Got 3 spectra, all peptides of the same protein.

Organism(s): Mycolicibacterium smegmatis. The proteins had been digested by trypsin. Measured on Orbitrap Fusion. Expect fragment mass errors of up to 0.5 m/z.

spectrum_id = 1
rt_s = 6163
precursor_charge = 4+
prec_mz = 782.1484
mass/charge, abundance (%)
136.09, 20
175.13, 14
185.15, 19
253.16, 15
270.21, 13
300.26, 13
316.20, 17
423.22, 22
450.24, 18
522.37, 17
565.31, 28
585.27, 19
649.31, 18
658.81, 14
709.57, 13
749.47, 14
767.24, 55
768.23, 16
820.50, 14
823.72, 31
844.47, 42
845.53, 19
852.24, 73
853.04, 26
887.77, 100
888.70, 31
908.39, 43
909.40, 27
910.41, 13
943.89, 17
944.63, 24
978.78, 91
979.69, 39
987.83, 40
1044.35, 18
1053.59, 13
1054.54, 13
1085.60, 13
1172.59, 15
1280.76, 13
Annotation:
| m/z | ion |
|---|---|
| 136.09 | b2++ |
| 175.13 | y1 |
| 253.16 | b2-NH3 |
| 270.21 | b2 |
| 450.24 | y4 |
| 649.31 | y6 |
| 658.81 | b19+++ |
| 709.57 | b13++ |
| 767.24 | b14++ |
| 820.50 | y24+++ or b24-H2O+++ |
| 823.72 | b15++ |
| 852.24 | b16++ |
| 887.77 | b17++ |
| 908.39 | y9 |
| 909.40 | y9 13C |
| 943.89 | b18++ |
| 978.78 | b19-H2O++ or b29-H2O+++ |
| 987.83 | b19++ |
| 1044.35 | b20-H2O++ |
| 1054.54 | b10 |
| 1172.59 | b23-H2O++ |
| 1280.76 | b12 |
Best candidate: IRPSTIAAEDLLHDIGAISMIGSDAQAM(ox)GR
Estimated confidence: very high, 99%

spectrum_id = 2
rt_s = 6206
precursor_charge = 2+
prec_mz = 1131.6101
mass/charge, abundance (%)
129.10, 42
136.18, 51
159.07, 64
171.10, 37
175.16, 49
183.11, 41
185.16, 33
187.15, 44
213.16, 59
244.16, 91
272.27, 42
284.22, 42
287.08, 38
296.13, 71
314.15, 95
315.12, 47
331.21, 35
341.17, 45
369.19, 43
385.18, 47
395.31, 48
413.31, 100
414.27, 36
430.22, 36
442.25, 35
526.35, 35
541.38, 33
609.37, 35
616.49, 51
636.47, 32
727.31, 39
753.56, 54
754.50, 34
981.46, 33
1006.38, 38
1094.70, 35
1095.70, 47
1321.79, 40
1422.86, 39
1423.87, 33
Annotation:
| m/z | ion |
|---|---|
| 129.10 | y1-H2O |
| 187.15 | b2 |
| 244.16 | b3 |
| 430.22 | y4 |
| 616.49 | y5 |
| 727.31 | b8 |
| 753.56 | y6 |
| 754.50 | y6 13C |
| 981.46 | y8 |
| 1094.70 | y9 |
| 1321.79 | y12 |
| 1422.86 | y13 |
| 1423.87 | y13 13C |
Best candidate: ADGAPDTVITGAVILDHWGIIK
Estimated confidence: very high, 99%

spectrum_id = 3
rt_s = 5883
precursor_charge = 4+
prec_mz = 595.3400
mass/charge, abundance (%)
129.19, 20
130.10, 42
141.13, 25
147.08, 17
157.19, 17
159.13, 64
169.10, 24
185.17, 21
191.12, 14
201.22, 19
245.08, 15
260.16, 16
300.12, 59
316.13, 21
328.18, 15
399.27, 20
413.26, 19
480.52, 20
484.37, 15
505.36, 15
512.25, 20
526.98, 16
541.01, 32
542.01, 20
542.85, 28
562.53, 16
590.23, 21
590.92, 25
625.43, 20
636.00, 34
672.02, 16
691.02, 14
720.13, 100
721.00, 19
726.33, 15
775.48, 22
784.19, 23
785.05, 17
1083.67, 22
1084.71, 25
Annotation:
| m/z | ion |
|---|---|
| 129.19 | y1-H2O |
| 130.10 | y1-NH3 |
| 147.08 | y1 |
| 157.19 | a2 |
| 159.13 | imm W |
| 185.17 | b2 |
| 260.16 | y2 |
| 300.12 | b3 |
| 413.26 | b4 |
| 480.52 | y13+++ |
| 484.37 | a5 |
| 512.25 | b5 |
| 562.53 | y10++ |
| 590.92 | p-H2O++++ |
| 625.43 | b6 |
| 636.00 | y11++ |
| 720.13 | y13++ |
| 775.48 | y14-H2O++ |
Best candidate: LADLVLWEPAFFGVRPHAVIK
Estimated confidence: very high, 99%

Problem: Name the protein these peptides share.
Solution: Urease subunit alpha (ureC, A0QYE0).

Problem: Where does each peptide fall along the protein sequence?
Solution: ADGAPDTVITGAVILDHWGIIK (67-88), IRPSTIAAEDLLHDIGAISMIGSDAQAMGR (344-373), LADLVLWEPAFFGVRPHAVIK (439-459).

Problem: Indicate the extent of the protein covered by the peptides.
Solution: Of 577 residues, they cover 73 (13%).